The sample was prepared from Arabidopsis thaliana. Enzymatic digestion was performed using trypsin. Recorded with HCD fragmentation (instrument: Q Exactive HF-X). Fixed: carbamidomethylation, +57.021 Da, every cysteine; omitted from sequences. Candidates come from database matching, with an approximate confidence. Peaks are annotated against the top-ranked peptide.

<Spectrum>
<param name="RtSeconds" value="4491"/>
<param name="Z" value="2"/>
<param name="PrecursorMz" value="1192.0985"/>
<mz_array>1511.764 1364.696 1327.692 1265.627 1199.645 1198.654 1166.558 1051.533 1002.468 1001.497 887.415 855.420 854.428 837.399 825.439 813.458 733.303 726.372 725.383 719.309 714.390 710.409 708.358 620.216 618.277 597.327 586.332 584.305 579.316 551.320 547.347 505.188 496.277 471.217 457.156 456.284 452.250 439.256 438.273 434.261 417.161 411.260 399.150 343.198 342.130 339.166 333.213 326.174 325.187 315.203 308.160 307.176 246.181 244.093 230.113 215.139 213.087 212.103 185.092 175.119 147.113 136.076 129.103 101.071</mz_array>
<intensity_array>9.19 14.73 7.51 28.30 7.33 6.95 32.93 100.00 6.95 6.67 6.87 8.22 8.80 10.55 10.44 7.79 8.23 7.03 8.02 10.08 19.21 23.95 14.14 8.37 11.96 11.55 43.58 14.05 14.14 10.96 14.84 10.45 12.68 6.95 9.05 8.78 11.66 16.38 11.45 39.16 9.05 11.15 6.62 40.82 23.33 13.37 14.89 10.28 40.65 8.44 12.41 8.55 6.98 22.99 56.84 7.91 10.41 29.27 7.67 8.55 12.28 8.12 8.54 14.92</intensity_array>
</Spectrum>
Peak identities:
1051.533: y9
230.113: b2
343.198: b3
325.187: b3-H2O
434.261: y4
1166.558: y10
212.103: b2-H2O
1265.627: y11
710.409: y6
342.130: int(DPE)
439.256: b4-NH3
101.071: a1
333.213: y3
547.347: y5
1364.696: y12
496.277: b5-NH3
147.113: y1
618.277: int(PEDYI)
597.327: b6-NH3
438.273: b4-H2O
825.439: y7
213.087: b2-NH3
326.174: b3-NH3
1511.764: y13
417.161: int(GTEE)
457.156: int(DPED)
854.428: b8-H2O
456.284: b4
129.103: y1-H2O
315.203: a3
136.076: immonium Y
725.383: b7-H2O
215.139: int(TL)
726.372: b7-NH3
246.181: y2
1001.497: b9-H2O
Possible identities:
#1 QTLLGTEEFVVDPEDYITSVK	0.99
PTMs: none; Calculated monoisotopic mass: 2382.1842 Da; Precursor error: -0.8 ppm; Cleavages seen: 15 of 20; Measured neutral mass: 2382.182 Da